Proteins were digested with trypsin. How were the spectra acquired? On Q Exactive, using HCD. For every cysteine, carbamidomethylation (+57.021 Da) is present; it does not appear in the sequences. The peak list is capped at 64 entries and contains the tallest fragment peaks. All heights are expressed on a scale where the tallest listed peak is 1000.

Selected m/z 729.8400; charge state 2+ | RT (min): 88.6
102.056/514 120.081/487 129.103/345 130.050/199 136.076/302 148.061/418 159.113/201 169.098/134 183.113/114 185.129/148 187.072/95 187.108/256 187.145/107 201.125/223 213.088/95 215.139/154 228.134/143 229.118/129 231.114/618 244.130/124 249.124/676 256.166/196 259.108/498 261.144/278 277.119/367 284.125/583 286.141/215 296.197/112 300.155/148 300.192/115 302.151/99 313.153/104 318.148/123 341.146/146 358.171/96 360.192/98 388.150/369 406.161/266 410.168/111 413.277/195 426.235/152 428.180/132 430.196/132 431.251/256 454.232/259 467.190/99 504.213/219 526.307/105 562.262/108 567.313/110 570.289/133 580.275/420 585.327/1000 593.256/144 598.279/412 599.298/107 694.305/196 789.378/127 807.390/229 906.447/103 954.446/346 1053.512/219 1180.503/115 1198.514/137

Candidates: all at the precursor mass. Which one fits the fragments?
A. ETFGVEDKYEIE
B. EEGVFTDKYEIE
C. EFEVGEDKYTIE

Candidate C, EFEVGEDKYTIE.

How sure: 0.99
Peaks accounted for: 148.061 is y1+, 261.144 is y2+, 954.446 is y8+, 1053.512 is y9+, 277.119 is b2+, 406.161 is b3+, 1198.514 is b10+, 130.050 is y1-H2O+, 259.108 is b2-H2O+, 388.150 is b3-H2O+, 1180.503 is b10-H2O+, 102.056 is a1+, 249.124 is a2+, 286.141 is int. EVG, 430.196 is int. GEDK, 120.081 is F immonium, 136.076 is Y immonium